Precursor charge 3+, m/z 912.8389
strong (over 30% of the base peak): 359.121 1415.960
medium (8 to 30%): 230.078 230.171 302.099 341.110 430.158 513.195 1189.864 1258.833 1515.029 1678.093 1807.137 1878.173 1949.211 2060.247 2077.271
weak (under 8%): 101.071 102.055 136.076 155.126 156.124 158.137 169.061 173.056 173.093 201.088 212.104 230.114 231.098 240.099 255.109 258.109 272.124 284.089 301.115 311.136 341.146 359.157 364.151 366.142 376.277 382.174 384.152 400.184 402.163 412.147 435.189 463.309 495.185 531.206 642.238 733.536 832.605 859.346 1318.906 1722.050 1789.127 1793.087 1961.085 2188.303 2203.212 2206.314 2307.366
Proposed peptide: [Acetyl]-SGDGATEQAAEYVPEK[TMT6plex]VK[TMT6plex]K[TMT6plex]
Match probability: 99%
Molecular formula: C112[13C]12H201N26[15N]3O39; Monoisotopic mass: 2735.4950 Da; Precursor error: -0.1 ppm; Bond coverage: 16 of 18; From protein: Cleavage stimulation factor subunit 3 (CSTF3, Q12996); Organism: Homo sapiens; Order not shown by the fragments: S1-D3
Assignments:
101.071	imm(Q)
102.055	a1
136.076	imm(Y)
169.061	b2-18
173.056	GD internal
173.093	AT internal
201.088	AE internal
212.104	GAT-18 internal
230.078	GDG internal
230.114	GAT internal
230.171	cleaved tag
231.098	TE internal
240.099	EQ-18 internal
258.109	EQ internal
272.124	AAE internal
284.089	b3-18
301.115	GDGA internal
302.099	b3
341.110	b4-18
341.146	TEQ-18 internal
359.121	b4
359.157	TEQ internal
364.151	AEY internal
376.277	y1
400.184	EQAA internal
402.163	a5
412.147	b5-18
430.158	b5
435.189	AAEY internal
513.195	b6-18
531.206	b6
642.238	b7-18
733.536	y2
832.605	y3
859.346	b9
1189.864	y4
1318.906	y5
1415.960	y6
1515.029	y7
1678.093	y8
1789.127	y9-18
1807.137	y9
1878.173	y10
1949.211	y11
2060.247	y12-17
2077.271	y12
2188.303	y13-18
2206.314	y13
2307.366	y14

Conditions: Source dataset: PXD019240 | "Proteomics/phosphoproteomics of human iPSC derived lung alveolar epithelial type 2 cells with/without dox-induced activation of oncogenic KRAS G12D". The biological source of the sample is Homo sapiens. Experimental condition: strain: iPSC line with NKX2-1 GFP and SFTPC tdTomato reporters; material: iPSC-derived alveolar epithelial type 2 cells; genotype: doxycycline-inducible KRAS G12D in AAVS1; extract: whole proteome; tmt mix: doxycycline vs vehicle. The digesting enzyme was trypsin. For these measurements the instrument was Q Exactive HF-X. Note that fragments of known charge are reported as if singly charged.